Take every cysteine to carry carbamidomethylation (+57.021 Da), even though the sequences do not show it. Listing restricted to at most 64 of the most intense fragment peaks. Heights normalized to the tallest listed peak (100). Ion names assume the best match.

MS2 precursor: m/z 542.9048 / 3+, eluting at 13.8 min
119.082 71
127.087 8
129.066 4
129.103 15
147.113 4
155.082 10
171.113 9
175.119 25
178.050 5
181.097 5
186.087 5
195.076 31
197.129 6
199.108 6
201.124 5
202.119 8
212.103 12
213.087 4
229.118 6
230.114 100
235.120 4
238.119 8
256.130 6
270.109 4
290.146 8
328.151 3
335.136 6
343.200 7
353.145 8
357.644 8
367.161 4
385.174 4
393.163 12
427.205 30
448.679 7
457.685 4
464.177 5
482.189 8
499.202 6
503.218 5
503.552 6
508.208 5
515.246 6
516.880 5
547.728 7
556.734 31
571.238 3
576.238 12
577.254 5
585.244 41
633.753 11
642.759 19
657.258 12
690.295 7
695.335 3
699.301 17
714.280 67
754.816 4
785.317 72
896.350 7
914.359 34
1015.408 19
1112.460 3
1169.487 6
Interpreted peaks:
175.119 → y1 +R
290.146 → y2 +D
427.205 → y3 +H
657.258 → y5 +DD
714.280 → y6 +G
357.644 → y6²⁺
785.317 → y7 +A
393.163 → y7²⁺
914.359 → y8 +E
457.685 → y8²⁺
1015.408 → y9 +T
508.208 → y9²⁺
1112.460 → y10 +P
556.734 → y10²⁺
1169.487 → y11 +G
585.244 → y11²⁺
642.759 → y12²⁺ +D
699.301 → y13²⁺ +L
230.114 → b2 +TQ
343.200 → b3 +L
515.246 → b5 +DG
896.350 → y8-H2O
448.679 → y8-H2O²⁺
499.202 → y9-H2O²⁺
547.728 → y10-H2O²⁺
576.238 → y11-H2O²⁺
633.753 → y12-H2O²⁺
690.295 → y13-H2O²⁺
754.816 → y14-NH3²⁺
212.103 → b2-H2O
213.087 → b2-NH3
695.335 → b7-H2O
202.119 → a2
127.087 → int(GP-CO)
129.066 → int(AG)
155.082 → int(GP)
171.113 → int(PT-CO)
181.097 → int(PT-H2O)
199.108 → int(PT)
201.124 → int(LD-CO)
229.118 → int(LD)
238.119 → int(GPT-H2O)
256.130 → int(GPT)
270.109 → int(DGP)
328.151 → int(PTE)
385.174 → int(GPTE)
571.238 → int(PTEAGD)
Sequences that fit:
* TQLDGPTEAGDDHDR (high, 99%)
Theoretical neutral mass: 1625.6918 Da | Precursor mass error: +0.5 ppm | Cleavages seen: 12 of 14 | Species: Photorhabdus laumondii | Measured neutral mass: 1625.693 Da

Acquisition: The sample was sourced from Photorhabdus laumondii. Digest: trypsin. Data acquired on Q Exactive.